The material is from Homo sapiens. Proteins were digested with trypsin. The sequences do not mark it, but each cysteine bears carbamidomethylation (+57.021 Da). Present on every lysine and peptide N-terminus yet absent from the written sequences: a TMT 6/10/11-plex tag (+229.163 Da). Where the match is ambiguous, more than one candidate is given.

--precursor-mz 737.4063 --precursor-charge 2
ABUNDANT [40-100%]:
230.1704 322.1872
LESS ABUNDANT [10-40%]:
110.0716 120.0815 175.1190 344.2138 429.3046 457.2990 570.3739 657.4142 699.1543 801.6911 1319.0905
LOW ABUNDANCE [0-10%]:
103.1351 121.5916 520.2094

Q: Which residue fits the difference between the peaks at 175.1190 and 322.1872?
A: Taking the difference yields 147.0682, in agreement with phenylalanine (F), residue mass 147.0684.

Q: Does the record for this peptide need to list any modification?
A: None to report.

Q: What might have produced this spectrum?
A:
1. NIISPPWDFR (very high, 99%)

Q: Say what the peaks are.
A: y2 = 322.1872, whole tag = 230.1704, b1 = 344.2138, b4 = 657.4142, b2 = 457.2990, Imm-F = 120.0815, y1 = 175.1190, a2 = 429.3046

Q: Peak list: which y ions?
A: y1 and y2.